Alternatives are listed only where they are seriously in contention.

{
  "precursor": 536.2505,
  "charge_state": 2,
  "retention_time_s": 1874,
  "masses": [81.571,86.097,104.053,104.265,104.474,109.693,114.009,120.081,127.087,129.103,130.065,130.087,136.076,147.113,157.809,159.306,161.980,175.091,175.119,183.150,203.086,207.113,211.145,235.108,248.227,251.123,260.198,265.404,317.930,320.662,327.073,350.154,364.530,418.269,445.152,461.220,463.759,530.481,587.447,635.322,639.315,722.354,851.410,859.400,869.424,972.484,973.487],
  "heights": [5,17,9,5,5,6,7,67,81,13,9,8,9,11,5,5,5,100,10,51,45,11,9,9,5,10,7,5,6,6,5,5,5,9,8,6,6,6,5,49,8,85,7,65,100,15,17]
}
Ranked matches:
#1 AMFSGC[Carbamidomethyl]SALK, very high
Modifications: carbamidomethylation on C6 | Residues the ladder does not order: A1-M2, G5-C6, S7-A8
Fragment assignments: 86.097 -> L/I immonium, 104.053 -> M immonium, 120.081 -> F immonium, 129.103 -> y1-H2O, 130.087 -> y1-NH3, 147.113 -> y1, 175.091 -> a2, 203.086 -> b2, 207.113 -> internal-FS-CO, 235.108 -> internal-FS, 260.198 -> y2, 350.154 -> b3, 418.269 -> y4, 635.322 -> y6, 722.354 -> y7, 851.410 -> y8-H2O, 869.424 -> y8

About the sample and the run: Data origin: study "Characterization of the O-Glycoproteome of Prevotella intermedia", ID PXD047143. The sample originates from Prevotella intermedia ATCC 25611 = DSM 20706. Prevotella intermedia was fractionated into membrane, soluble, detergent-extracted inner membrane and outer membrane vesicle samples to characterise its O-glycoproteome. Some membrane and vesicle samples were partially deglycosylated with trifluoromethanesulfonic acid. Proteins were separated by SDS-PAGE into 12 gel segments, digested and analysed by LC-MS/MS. Experimental condition: strain: ATCC 25611. Proteolysis: trypsin. Measurements were performed with Orbitrap Fusion Lumos as the instrument.